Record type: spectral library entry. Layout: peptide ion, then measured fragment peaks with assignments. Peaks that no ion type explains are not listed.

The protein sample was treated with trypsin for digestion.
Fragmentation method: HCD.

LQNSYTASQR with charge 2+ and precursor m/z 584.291
136.076	8	Y immonium
175.119	15	y1
202.083	2	internal NS
214.156	2	a2
225.124	14	b2-NH3
242.150	30	b2
243.109	3	internal QN
286.152	4	y2-NH3
303.178	2	y2
356.194	3	b3
373.183	2	y3-NH3
390.210	10	y3
461.247	14	y4
518.744	8	y9-H2O^2
545.268	2	y5-NH3
562.295	34	y5
725.359	23	y6
794.380	2	y7-H2O
812.390	30	y7
908.422	5	y8-H2O
909.408	15	y8-NH3
926.434	100	y8
1037.465	13	y9-NH3
Assignment confidence: 0.99

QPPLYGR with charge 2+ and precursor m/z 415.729
101.071	2	a1
136.076	2	Y immonium
158.092	3	y1-NH3
175.119	10	y1
183.149	18	internal PL-CO
208.108	39	b2-H2O
209.092	25	b2-NH3
211.144	8	internal PL
215.114	4	y2-NH3
232.140	16	y2
303.174	7	y5^2
306.145	7	b3-NH3
351.699	3	y6^2
374.207	3	internal PLY
378.177	6	y3-NH3
395.203	27	y3
406.724	11	parent-H2O^2
508.287	19	y4
588.313	5	y5-NH3
605.340	100	y5
Assignment confidence: 0.99

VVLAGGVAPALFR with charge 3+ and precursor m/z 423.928
141.102	10	internal AP-CO
169.097	20	internal AP
171.149	39	a2
175.119	23	y1
199.145	23	b2
214.119	7	internal GGV
282.183	8	internal PAL
285.157	10	internal AGGV
302.185	41	y5^2
305.162	9	y2-NH3
322.187	6	y2
339.203	6	internal VAPA
435.272	28	y3
469.317	11	a6
497.310	12	b6
506.310	63	y4
603.362	100	y5
674.397	24	y6
887.513	12	y9
958.553	7	y10
Assignment confidence: 0.99

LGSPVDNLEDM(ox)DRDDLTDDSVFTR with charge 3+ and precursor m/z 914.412
171.113	41	b2
258.145	22	b3
312.156	37	internal PVD
609.336	68	y5
720.338	34	y12^2
724.361	42	y6
828.697	58	y21^3
839.386	11	y7
851.375	29	y14^2
876.887	21	y15-CH4SO^2
908.891	44	y15^2
940.439	25	y8
941.410	43	y16-CH4SO^2
973.406	65	y16^2
1029.948	19	y17^2
1053.521	23	y9
1054.969	32	y18-CH4SO^2
1086.975	36	y18^2
1112.485	64	y19-CH4SO^2
1144.483	100	y19^2
1162.017	34	y20-CH4SO^2
1194.015	44	y20^2
1210.544	25	y21-CH4SO^2
1242.550	44	y21^2
1283.570	23	y11
1314.574	19	y23^2
Assignment confidence: 0.99